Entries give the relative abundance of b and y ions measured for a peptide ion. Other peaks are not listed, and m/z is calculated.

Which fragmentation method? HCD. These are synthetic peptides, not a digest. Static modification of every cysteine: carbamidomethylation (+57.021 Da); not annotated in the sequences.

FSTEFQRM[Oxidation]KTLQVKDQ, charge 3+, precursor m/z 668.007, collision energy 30
```text
[147.076,75] "y1"
[235.108,72] "b2"
[262.103,70] "y2"
[336.155,5] "b3"
[390.198,64] "y3"
[416.232,5] "y7++"
[465.198,11] "b4"
[480.280,4] "y8++"
[489.267,35] "y4"
[586.282,16] "b9++"
[612.266,4] "b5"
[617.325,36] "y5"
[631.848,13] "y10++"
[636.806,28] "b10++"
[693.348,8] "b11++"
[695.877,12] "y11++"
[730.409,33] "y6"
[757.377,11] "b12++"
[769.411,47] "y12++"
[806.911,17] "b13++"
[831.457,33] "y7"
[833.933,26] "y13++"
[870.959,27] "b14++"
[884.457,84] "y14++"
[927.973,87] "y15++"
[928.472,100] "b15++"
[959.552,6] "y8"
[1171.556,7] "b9"
```

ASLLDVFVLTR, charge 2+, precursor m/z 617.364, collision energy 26
```text
[159.076,5] "b2"
[175.119,4] "y1"
[272.160,16] "b3"
[276.167,9] "y2"
[385.245,11] "b4"
[389.251,12] "y3"
[481.787,3] "y8++"
[488.319,14] "y4"
[500.271,9] "b5"
[538.329,6] "y9++"
[599.340,7] "b6"
[635.388,52] "y5"
[734.456,29] "y6"
[746.408,2] "b7"
[845.477,2] "b8"
[849.483,100] "y7"
[958.561,1] "b9"
[962.567,66] "y8"
[1059.609,1] "b10"
[1075.651,8] "y9"
```

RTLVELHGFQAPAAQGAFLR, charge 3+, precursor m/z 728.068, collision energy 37
```text
[175.119,44] "y1"
[425.251,60] "b7++"
[453.761,95] "b8++"
[527.296,24] "b9++"
[563.330,14] "y5"
[591.325,27] "b10++"
[599.351,68] "b5"
[626.844,13] "b11++"
[691.389,12] "y6"
[712.435,97] "b6"
[762.426,27] "y7"
[833.463,20] "y8"
[849.494,12] "b7"
[930.516,100] "y9"
[1001.553,31] "y10"
[1129.611,10] "y11"
[1333.701,16] "y13"
```

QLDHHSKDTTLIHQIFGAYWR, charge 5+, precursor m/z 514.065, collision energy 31
```text
[175.119,28] "y1"
[181.103,1] "y2++"
[242.150,5] "b2"
[262.634,23] "y3++"
[298.153,3] "y4++"
[357.177,2] "b3"
[361.198,95] "y2"
[423.714,2] "b7++"
[509.595,38] "b13+++"
[524.262,100] "y3"
[552.281,51] "b14+++"
[589.299,4] "y9++"
[589.976,10] "b15+++"
[595.299,21] "y4"
[631.295,3] "b5"
[638.818,4] "b11++"
[645.841,2] "y10++"
[646.007,1] "y16+++"
[652.320,83] "y5"
[658.006,3] "b17+++"
[695.360,6] "b12++"
[737.380,1] "y18+++"
[752.907,1] "y12++"
[763.889,17] "b13++"
[799.389,16] "y6"
[827.918,9] "b14++"
[884.460,3] "b15++"
[912.473,4] "y7"
[986.505,2] "b17++"
[1040.531,2] "y8"
```

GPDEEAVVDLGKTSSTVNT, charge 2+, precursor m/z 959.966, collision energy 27
```text
[120.066,3] "y1"
[155.081,8] "b2"
[234.108,47] "y2"
[270.108,41] "b3"
[333.177,8] "y3"
[399.151,44] "b4"
[434.225,5] "y4"
[521.257,4] "y5"
[528.194,42] "b5"
[599.231,50] "b6"
[608.289,4] "y6"
[698.299,100] "b7"
[699.841,3] "b14++"
[709.336,7] "y7"
[743.357,2] "b15++"
[793.881,10] "b16++"
[797.368,57] "b8"
[825.415,8] "y16++"
[837.431,16] "y8"
[843.415,9] "b17++"
[894.453,60] "y9"
[900.437,14] "b18++"
[912.395,22] "b9"
[931.455,2] "y18++"
[1007.537,39] "y10"
[1025.479,22] "b10"
[1082.500,6] "b11"
[1122.564,77] "y11"
[1210.595,7] "b12"
[1221.632,93] "y12"
[1311.643,8] "b13"
[1320.701,34] "y13"
[1391.738,27] "y14"
[1398.675,8] "b14"
[1485.707,8] "b15"
[1520.780,8] "y15"
[1586.754,7] "b16"
[1649.823,3] "y16"
[1685.823,13] "b17"
[1764.850,2] "y17"
```

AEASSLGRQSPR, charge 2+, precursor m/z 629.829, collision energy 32
```text
[175.119,13] "y1"
[201.087,34] "b2"
[272.124,12] "b3"
[272.172,11] "y2"
[359.156,3] "b4"
[359.204,3] "y3"
[407.238,4] "y7++"
[446.188,3] "b5"
[450.754,3] "y8++"
[487.262,11] "y4"
[494.270,3] "y9++"
[529.789,100] "y10++"
[700.385,5] "y6"
[772.395,5] "b8"
[987.485,14] "b10"
```

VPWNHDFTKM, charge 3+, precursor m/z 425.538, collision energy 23
```text
[150.058,3] "y1"
[197.128,4] "b2"
[278.153,2] "y2"
[317.658,2] "b5++"
[375.172,2] "b6++"
[379.201,1] "y3"
[389.681,1] "y6++"
[446.703,2] "y7++"
[526.269,3] "y4"
[539.742,25] "y8++"
[563.277,1] "b9++"
[588.269,100] "y9++"
[641.296,3] "y5"
[778.355,2] "y6"
[892.398,3] "y7"
[997.453,1] "b8"
[1078.477,1] "y8"
```

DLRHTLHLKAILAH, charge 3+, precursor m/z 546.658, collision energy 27
```text
[156.077,100] "y1"
[227.114,13] "y2"
[229.118,7] "b2"
[312.167,3] "b5++"
[326.711,2] "y6++"
[368.709,2] "b6++"
[383.253,7] "y7++"
[437.238,30] "b7++"
[451.782,16] "y8++"
[493.780,21] "b8++"
[508.324,72] "y9++"
[524.319,14] "y5"
[557.828,16] "b9++"
[593.346,8] "b10++"
[627.378,3] "y11++"
[649.888,9] "b11++"
[652.414,14] "y6"
[706.430,12] "b12++"
[736.410,11] "b6"
[741.949,69] "b13++"
[765.498,6] "y7"
[873.469,8] "b7"
[986.553,3] "b8"
```

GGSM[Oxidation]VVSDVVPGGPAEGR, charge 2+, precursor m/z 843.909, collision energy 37
```text
[175.119,34] "y1"
[202.082,6] "b3"
[232.140,18] "y2"
[349.118,11] "b4"
[361.183,3] "y3"
[448.186,11] "b5"
[529.273,5] "y5"
[547.254,6] "b6"
[586.294,4] "y6"
[643.316,7] "y7"
[740.369,100] "y8"
[839.437,22] "y9"
[938.505,25] "y10"
[1053.532,14] "y11"
[1140.564,43] "y12"
[1239.633,27] "y13"
[1338.701,4] "y14"
```

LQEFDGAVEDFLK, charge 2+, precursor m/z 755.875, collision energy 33
```text
[147.113,22] "y1"
[242.150,100] "b2"
[260.197,9] "y2"
[371.193,44] "b3"
[407.265,19] "y3"
[522.292,23] "y4"
[570.782,3] "y10++"
[651.335,28] "y5"
[750.403,20] "y6"
[821.440,12] "y7"
[878.462,40] "y8"
[993.489,73] "y9"
[1140.557,45] "y10"
[1269.600,53] "y11"
```

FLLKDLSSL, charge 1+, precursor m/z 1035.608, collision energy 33
```text
[261.160,100] "b2"
[374.244,17] "b3"
[617.366,75] "b5"
[662.372,42] "y6"
[730.450,31] "b6"
[775.456,18] "y7"
[817.482,21] "b7"
```

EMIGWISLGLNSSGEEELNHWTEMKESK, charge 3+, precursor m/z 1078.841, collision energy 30
```text
[147.113,16] "y1"
[261.090,92] "b2"
[363.187,13] "y3"
[374.174,15] "b3"
[431.196,22] "b4"
[617.275,42] "b5"
[622.323,21] "y5"
[730.359,26] "b6"
[852.413,38] "y7"
[1038.492,27] "y8"
[1067.971,18] "y18++"
[1124.513,36] "y19++"
[1153.024,73] "y20++"
[1175.551,26] "y9"
[1209.566,25] "y21++"
[1253.082,100] "y22++"
[1289.594,21] "y10"
[1309.624,35] "y23++"
[1402.663,23] "y24++"
[1402.678,23] "y11"
[1431.174,21] "y25++"
```